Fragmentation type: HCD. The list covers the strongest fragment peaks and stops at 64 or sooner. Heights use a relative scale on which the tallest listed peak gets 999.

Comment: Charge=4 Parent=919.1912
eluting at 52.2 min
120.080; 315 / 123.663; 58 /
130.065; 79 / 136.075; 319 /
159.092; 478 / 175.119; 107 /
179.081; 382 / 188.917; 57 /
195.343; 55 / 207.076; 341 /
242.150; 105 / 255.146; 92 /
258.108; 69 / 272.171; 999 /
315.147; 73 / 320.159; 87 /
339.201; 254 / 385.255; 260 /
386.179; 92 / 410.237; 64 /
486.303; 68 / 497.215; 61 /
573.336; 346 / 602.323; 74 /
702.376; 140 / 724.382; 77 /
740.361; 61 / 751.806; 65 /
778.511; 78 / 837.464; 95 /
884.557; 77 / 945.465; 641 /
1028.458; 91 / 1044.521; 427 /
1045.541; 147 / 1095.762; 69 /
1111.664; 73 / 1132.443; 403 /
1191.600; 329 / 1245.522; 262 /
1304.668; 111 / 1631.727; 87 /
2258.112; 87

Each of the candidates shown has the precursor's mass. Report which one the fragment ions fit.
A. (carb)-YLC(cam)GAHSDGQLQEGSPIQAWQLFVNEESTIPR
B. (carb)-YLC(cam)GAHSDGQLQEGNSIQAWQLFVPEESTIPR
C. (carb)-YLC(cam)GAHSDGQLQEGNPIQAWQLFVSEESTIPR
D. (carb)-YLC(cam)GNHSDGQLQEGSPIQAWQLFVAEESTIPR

A, (carb)-YLC(cam)GAHSDGQLQEGSPIQAWQLFVNEESTIPR. b and y ions with a match: 16 for A, 11 for B, 11 for C and 9 for D.

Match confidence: 99%
Assignments: y2+ = 272.171; y8+ = 945.465; W immonium = 159.092; y9+ = 1044.521; b10+ = 1132.443; a1+ = 179.081; y5+ = 573.336; b1+ = 207.076; y10+ = 1191.600; Y immonium = 136.075; F immonium = 120.080; b11+ = 1245.522; y3+ = 385.255; int(PIQ) = 339.201; y6+ = 702.376; y11+ = 1304.668; y1+ = 175.119; int(QL) = 242.150; int(QAW) = 386.179; y2-NH3+ = 255.146; b19++ = 1028.458; b2+ = 320.159; int(WQ) = 315.147; int(QE) = 258.108; y4+ = 486.303; b13++ = 751.806; int(PIQA) = 410.237